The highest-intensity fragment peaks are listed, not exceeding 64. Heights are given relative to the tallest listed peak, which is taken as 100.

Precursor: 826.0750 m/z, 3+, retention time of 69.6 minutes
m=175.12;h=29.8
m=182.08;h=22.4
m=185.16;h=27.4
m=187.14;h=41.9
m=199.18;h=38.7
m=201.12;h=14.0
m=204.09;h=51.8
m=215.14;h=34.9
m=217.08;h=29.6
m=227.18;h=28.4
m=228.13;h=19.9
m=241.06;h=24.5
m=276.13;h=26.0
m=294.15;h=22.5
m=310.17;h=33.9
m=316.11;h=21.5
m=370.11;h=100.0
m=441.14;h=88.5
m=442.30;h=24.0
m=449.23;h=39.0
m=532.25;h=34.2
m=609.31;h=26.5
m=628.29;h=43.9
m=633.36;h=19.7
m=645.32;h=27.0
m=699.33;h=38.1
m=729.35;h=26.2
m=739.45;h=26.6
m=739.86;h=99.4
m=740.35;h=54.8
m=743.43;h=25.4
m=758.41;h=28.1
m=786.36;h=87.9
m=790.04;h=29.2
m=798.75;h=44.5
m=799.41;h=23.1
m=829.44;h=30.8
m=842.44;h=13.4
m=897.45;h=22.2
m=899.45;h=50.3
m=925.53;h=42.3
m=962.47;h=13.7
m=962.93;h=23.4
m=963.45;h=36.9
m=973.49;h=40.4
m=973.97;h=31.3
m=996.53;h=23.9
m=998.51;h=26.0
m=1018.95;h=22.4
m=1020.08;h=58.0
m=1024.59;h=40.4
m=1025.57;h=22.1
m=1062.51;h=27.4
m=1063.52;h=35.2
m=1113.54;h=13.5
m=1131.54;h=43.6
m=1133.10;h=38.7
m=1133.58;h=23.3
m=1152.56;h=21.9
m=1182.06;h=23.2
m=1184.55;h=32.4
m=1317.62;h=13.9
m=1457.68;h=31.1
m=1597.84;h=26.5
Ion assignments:
739.86: b12++
786.36: y8
899.45: y9
628.29: y6
449.23: b7++
699.33: y7
998.51: y10
996.53: b8
897.45: b7
1317.62: y13
1113.54: y11
Best candidate: [Gln->pyro-Glu]-QLYKPFHVYGFDVLSAGSSYSK [90%]
Chemical formula: C118H166N26O33
Precursor error: -3.2 ppm
Explained intensity: 21%
Bond coverage: 9 of 21
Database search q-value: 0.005
Protein's organism: Psylliodes chrysocephalus
Observed mass: 2475.203 Da
Order not shown by the fragments: Q1-H7, G10-F11, G17-K22

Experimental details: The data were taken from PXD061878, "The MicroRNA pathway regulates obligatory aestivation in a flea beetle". The sample comes from Psylliodes chrysocephalus. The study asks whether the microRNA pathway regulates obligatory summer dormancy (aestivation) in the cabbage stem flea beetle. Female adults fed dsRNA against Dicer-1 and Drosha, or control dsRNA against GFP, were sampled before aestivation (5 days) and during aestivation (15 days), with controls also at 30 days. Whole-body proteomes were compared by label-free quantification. Sample conditions: material: whole body, adult females (pool of 4). Protein cleavage by trypsin. The peptide ions were fragmented by HCD; the mass spectrometer was Q Exactive.